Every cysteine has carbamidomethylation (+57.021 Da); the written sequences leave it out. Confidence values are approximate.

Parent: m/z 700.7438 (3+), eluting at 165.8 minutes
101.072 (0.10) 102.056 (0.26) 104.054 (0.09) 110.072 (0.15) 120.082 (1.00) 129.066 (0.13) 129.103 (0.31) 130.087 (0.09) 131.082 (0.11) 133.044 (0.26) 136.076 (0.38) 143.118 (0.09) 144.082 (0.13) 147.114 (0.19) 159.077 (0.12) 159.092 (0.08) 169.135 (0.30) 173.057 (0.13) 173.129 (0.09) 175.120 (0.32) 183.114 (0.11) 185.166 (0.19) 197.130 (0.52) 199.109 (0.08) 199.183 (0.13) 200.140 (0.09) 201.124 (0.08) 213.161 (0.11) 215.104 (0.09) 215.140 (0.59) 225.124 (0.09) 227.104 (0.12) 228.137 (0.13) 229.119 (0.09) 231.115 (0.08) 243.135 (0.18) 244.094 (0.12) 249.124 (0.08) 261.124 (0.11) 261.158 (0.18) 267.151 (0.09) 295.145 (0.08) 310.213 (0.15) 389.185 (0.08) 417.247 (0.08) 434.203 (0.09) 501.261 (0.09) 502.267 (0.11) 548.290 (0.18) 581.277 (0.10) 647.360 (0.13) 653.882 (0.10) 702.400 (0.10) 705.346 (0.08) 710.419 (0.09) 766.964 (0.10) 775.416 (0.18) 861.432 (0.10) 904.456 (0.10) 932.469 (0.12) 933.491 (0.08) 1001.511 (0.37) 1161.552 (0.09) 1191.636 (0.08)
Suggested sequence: EIEPVIIVGGHLINELINK
ID confidence: 90%
Chemical formula: C96H162N24O28
Theoretical neutral mass: 2099.1990 Da
Explained intensity: 25%
Backbone bonds with an ion: 6 of 18
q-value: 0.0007
From protein: Cwh8p (CWH8, Q59VX6)
Organism: Candida albicans
Fragment annotation:
| m/z | ion |
|---|---|
| 147.11 | y1 |
| 261.16 | y2 |
| 131.08 | y2²⁺ |
| 653.88 | y12²⁺ |
| 710.42 | y13²⁺ |
| 766.96 | y14²⁺ |
| 243.14 | b2 |
| 129.10 | y1-H2O |
| 130.09 | y1-NH3 |
| 225.12 | b2-H2O |
| 102.06 | a1 |
| 215.14 | a2 |
| 310.21 | PVI internal |
| 110.07 | imm. H |

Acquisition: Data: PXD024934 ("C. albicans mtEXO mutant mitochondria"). organism=Candida albicans. Sample conditions: material: isolated mitochondria; extract: FASP trypsin digest. The protease here was trypsin. Fragmentation was carried out by HCD, with LTQ Orbitrap Elite as the instrument.